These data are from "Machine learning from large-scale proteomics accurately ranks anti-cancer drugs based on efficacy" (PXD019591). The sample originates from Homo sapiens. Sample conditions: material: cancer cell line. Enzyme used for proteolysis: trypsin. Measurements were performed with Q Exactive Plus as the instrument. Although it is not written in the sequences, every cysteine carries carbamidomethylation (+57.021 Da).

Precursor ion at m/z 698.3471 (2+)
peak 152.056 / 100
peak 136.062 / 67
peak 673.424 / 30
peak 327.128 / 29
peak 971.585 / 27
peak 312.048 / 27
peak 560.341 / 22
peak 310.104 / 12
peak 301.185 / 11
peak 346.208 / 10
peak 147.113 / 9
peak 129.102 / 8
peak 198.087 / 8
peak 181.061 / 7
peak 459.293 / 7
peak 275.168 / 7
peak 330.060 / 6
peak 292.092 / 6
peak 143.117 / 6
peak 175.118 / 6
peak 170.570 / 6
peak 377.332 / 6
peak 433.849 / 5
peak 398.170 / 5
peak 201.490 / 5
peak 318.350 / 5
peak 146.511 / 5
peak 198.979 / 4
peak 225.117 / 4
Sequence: S[Phospho]QEANLLTLAQK 0.99
Modifications: phosphorylation on S1 | Explained intensity: 36% | Backbone bonds with an ion: 7 of 11 | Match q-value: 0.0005 | Source protein: Mitotic deacetylase-associated SANT domain protein (MIDEAS, Q6PJG2) | Organism: Homo sapiens | Termini: one end was not made by the enzyme | Residues the ladder does not order: S1-E3, A4-L6
Interpreted peaks: y1-H2O = 129.102 | y1 = 147.113 | b2-H3PO4 = 198.087 | y2 = 275.168 | b3-H3PO4 = 327.128 | y3 = 346.208 | b4-H3PO4 = 398.170 | y4 = 459.293 | y5 = 560.341 | y6 = 673.424 | y9 = 971.585